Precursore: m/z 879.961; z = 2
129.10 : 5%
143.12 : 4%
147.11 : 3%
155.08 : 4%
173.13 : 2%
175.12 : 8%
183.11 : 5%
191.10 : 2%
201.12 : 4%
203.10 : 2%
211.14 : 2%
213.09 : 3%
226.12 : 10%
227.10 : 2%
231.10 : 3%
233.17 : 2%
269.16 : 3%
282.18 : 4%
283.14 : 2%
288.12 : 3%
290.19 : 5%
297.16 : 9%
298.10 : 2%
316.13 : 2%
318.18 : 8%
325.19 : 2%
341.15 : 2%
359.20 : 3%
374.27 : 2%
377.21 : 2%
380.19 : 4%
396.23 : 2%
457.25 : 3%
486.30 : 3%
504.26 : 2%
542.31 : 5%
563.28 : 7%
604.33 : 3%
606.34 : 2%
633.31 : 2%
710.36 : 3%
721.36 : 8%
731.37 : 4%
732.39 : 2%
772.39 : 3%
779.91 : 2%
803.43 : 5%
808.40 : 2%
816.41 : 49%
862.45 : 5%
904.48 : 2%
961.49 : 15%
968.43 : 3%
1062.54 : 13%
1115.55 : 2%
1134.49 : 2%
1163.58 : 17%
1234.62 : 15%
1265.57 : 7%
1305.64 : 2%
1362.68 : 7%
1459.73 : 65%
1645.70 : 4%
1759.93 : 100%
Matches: {"VTVPGAATTGTAQFGGPAR": 0.99}
Modifications: none
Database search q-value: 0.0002
Organism: Streptomyces rimosus
Order not shown by the fragments: V1-T2, G15-A18
Peaks accounted for: [(1459.73, "y16"), (1163.58, "y12"), (1234.62, "y13"), (961.49, "y10"), (1062.54, "y11"), (226.12, "internal PGA"), (297.16, "internal PGAA"), (721.36, "y16-H2O++"), (175.12, "y1"), (1362.68, "y15"), (183.11, "b2-H2O"), (803.43, "y8"), (282.18, "b3-H2O"), (201.12, "b2"), (457.25, "y5"), (604.33, "y6"), (325.19, "internal VPGA"), (779.91, "y17++"), (732.39, "y7"), (173.13, "a2"), (904.48, "y9"), (1305.64, "y14"), (283.14, "internal GGPA")]

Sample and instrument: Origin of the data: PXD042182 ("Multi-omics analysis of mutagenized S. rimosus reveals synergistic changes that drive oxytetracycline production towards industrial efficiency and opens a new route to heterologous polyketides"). The sample originates from Streptomyces rimosus subsp. rimosus. Sample conditions: material: cells. The peptides result from digestion with trypsin. The instrument in this experiment was Q Exactive HF. Fragment m/z values are singly charged equivalents where a charge could be assigned, and as recorded otherwise.